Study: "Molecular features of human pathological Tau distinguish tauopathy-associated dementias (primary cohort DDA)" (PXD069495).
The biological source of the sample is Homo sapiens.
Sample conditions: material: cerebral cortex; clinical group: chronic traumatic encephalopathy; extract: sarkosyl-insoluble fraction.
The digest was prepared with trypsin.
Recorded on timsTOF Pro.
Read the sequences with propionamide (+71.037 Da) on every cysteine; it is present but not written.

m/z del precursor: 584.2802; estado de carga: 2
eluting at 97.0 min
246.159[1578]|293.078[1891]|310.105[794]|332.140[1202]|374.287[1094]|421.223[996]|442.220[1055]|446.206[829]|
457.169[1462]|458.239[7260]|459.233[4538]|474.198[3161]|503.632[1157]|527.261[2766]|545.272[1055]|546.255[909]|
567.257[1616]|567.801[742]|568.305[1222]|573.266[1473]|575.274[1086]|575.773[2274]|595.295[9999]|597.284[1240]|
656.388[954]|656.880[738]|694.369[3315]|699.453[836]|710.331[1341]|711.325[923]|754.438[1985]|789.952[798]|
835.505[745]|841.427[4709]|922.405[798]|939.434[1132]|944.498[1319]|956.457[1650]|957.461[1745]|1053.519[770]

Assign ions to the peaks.
246.159: y2+
458.239: y4+
595.295: y5+
694.369: y6+
841.427: y7+
421.223: y7++
956.457: y8+
1053.519: y9+
527.261: y9++
474.198: b4+
573.266: b5+
710.331: b6+
922.405: b8+
939.434: y8-NH3+
310.105: b3-NH3+
457.169: b4-NH3+
446.206: a4+
545.272: a5+
575.274: parent-H2O++
575.773: parent-NH3++
957.461: y8+ isotope

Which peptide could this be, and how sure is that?
1. NPDFVHPDAR (almost certain, 99%)